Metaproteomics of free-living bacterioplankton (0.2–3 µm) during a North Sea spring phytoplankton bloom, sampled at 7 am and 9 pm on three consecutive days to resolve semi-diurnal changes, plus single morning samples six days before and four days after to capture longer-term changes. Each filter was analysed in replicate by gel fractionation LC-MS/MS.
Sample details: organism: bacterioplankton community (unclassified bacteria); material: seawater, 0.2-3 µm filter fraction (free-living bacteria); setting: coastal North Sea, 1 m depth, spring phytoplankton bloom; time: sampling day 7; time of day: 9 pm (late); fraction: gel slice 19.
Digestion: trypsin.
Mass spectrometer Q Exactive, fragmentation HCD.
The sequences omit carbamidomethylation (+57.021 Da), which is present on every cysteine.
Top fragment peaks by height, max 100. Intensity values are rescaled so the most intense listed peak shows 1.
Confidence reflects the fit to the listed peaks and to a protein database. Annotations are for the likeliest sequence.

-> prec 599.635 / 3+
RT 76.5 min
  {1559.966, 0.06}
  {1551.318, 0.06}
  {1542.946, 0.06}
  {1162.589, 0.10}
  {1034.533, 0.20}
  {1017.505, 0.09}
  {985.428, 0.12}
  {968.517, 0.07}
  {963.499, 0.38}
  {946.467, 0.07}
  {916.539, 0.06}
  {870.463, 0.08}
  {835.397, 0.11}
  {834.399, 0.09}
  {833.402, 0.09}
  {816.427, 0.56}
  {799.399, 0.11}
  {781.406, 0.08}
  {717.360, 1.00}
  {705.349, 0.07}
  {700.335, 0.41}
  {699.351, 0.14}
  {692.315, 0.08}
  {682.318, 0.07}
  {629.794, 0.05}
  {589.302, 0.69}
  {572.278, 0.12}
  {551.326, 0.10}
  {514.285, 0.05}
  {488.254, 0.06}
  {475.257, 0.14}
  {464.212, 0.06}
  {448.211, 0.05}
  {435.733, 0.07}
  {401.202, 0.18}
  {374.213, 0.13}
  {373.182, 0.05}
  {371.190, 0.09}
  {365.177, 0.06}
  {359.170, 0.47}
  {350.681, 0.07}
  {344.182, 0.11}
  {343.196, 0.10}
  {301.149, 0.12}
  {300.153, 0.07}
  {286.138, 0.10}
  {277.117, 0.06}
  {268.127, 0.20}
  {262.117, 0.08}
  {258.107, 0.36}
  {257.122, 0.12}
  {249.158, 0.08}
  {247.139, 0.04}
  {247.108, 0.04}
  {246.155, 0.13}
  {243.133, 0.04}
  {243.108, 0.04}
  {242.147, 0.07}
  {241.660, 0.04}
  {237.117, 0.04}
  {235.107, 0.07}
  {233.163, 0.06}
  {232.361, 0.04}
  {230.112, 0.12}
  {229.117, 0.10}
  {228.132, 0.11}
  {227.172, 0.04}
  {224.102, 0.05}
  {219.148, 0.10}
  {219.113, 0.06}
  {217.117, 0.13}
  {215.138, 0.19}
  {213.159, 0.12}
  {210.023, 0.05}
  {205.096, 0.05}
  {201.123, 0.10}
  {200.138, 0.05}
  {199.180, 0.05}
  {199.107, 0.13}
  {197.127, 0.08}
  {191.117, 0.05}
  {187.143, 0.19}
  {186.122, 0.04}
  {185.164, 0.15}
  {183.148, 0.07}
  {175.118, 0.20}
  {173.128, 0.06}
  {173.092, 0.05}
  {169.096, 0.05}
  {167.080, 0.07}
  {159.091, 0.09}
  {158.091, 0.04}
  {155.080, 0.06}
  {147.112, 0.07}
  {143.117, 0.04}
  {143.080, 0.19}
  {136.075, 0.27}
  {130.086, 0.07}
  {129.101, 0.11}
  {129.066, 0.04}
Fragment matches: y1 +R = 175.12; y2 +A = 246.16; y3 +Q = 374.21; y4 +T = 475.26; y5 +N = 589.30; y6 +Q = 717.36; y7 +V = 816.43; y8 +F = 963.50; y9 +A = 1034.53; y10 +Q = 1162.59; b2 +AA = 143.08; b3 +N[Deamidated] = 258.11; b4 +L = 371.19; b8 = 834.40; y1-NH3 = 158.09; y5-NH3 = 572.28; y6-H2O = 699.35; y6-NH3 = 700.34; y7-NH3 = 799.40; y8-NH3 = 946.47; y9-NH3 = 1017.51; a3 = 230.11; a4 = 343.20; int(AF-CO) = 191.12; int(VQ-CO) = 200.14; int(N[Deamidated]L-CO) = 201.12; int(AF) = 219.11; int(VQ) = 228.13; int(N[Deamidated]L) = 229.12; int(QN) = 243.11; int(AN[Deamidated]L) = 300.15; int(TQA) = 301.15; int(YTQA) = 464.21; imm. Y = 136.08
ID: AAN[Deamidated]LYTQAFVQNTQAR [almost certain, 98%]
Chemical formula: C78H121N23O26
Bonds covered: 13 of 15
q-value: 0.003
Observed mass: 1795.883 Da
Stretches of unproven order: Y5-T6